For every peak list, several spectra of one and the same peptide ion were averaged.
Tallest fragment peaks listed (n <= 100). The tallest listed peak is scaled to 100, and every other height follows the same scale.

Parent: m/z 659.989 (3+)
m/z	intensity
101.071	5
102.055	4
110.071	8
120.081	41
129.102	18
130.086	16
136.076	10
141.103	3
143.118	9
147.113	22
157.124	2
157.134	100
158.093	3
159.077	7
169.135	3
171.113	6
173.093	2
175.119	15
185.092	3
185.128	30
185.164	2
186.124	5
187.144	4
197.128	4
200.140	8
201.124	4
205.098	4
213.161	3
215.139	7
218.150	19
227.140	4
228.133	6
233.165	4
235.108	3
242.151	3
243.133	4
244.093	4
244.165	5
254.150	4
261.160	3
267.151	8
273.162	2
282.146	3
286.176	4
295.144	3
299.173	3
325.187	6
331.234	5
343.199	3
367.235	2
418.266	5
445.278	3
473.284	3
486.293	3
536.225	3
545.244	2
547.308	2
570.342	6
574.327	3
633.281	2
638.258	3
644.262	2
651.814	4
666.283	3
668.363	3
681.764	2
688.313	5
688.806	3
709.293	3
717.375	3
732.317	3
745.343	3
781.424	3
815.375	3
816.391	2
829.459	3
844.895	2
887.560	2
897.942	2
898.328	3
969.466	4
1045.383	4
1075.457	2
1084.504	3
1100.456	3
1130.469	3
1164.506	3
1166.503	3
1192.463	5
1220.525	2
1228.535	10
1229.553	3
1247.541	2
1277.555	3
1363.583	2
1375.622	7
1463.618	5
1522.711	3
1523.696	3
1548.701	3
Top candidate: AITGIFFGSDTGNTENIAK + a sodium ion in place of a proton (+21.982 Da) (site open) - 99%
From protein: Flavodoxin 1 (fldA, P61949)
Protein positions: 2-20
Explained peaks: E immonium = 102.055; F immonium = 120.081; y1-H2O = 129.102; y1-NH3 = 130.086; int(GI-CO) = 143.118; y1 = 147.113; a2 = 157.134; int(TG) = 159.077; int(GI) = 171.113; b2 = 185.128; int(IT-CO) = 187.144; int(IT-H2O) = 197.128; y2-H2O = 200.140; y2-NH3 = 201.124; int(FG) = 205.098; int(IT) = 215.139; y2 = 218.150; int(NI) = 228.133; int(IF-CO) = 233.165; int(EN) = 244.093; int(IF) = 261.160; int(FF-CO) = 267.151; b3 = 286.176; int(FF) = 295.144; int(NIA) = 299.173; b4-H2O = 325.187; y3 = 331.234; b4 = 343.199; y4 = 445.278; y5 = 574.327; y13++ = 688.313; y13++ isotope = 688.806; y10 = 1084.504; y12 = 1228.535; y12 isotope = 1229.553; y13 = 1375.622

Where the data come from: Organism: Escherichia coli. Fragmented by HCD.